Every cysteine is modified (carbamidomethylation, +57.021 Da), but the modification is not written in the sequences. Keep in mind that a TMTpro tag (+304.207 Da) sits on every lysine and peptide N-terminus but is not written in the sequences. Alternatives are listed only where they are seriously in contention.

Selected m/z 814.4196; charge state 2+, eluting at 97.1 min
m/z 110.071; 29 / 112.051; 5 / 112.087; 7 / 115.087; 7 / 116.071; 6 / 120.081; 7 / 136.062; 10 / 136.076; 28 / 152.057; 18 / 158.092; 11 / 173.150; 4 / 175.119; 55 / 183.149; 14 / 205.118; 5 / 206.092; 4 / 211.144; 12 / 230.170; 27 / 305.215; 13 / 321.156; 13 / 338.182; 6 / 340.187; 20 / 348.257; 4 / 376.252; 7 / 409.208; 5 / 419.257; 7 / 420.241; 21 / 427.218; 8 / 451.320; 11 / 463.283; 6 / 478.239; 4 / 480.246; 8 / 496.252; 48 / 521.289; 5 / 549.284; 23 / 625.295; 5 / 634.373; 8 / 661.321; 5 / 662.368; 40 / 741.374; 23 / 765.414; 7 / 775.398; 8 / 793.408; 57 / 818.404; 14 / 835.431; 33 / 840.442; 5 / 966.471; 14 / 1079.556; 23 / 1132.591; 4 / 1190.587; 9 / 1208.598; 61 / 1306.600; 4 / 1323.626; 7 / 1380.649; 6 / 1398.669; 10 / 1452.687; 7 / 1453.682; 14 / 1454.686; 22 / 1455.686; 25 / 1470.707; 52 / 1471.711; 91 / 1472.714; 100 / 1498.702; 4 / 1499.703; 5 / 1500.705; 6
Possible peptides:
1) DELMPLESAYR 99%
Modifications: only the fixed ones; Molecular formula: C65[13C]7H115N15[15N]2O23S; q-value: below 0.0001; Order not shown by the fragments: P5-L6, S8-A9
Interpreted peaks: 175.119 -> y1 | 338.182 -> y2 | 496.252 -> y4 | 625.295 -> y5 | 835.431 -> y7 | 966.471 -> y8 | 1079.556 -> y9 | 1208.598 -> y10 | 420.241 -> b1 | 549.284 -> b2 | 662.368 -> b3 | 793.408 -> b4 | 1132.591 -> b7 | 158.092 -> y1-NH3 | 321.156 -> y2-NH3 | 478.239 -> y4-H2O | 818.404 -> y7-NH3 | 1190.587 -> y10-H2O | 775.398 -> b4-H2O | 521.289 -> a2 | 634.373 -> a3 | 765.414 -> a4 | 183.149 -> int(PL-CO) | 211.144 -> int(PL) | 340.187 -> int(PLE) | 427.218 -> int(PLES) | 661.321 -> int(PLESAY) | 112.087 -> R-NH3 immonium | 136.076 -> Y immonium | 305.215 -> tag ion

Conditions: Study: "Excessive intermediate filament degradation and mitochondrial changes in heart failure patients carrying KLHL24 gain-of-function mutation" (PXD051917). The biological material was derived from Homo sapiens. Cardiomyocytes were lysed in SDS, reduced, alkylated, digested with trypsin, labelled with TMTpro, pooled and split into 20 high-pH fractions. FFPE heart tissue was digested label-free. Both were run on nanoLC C18 with Orbitrap Exploris 480 DDA. The digest was prepared with trypsin. Fragmentation by HCD; spectra measured on Orbitrap Exploris 480.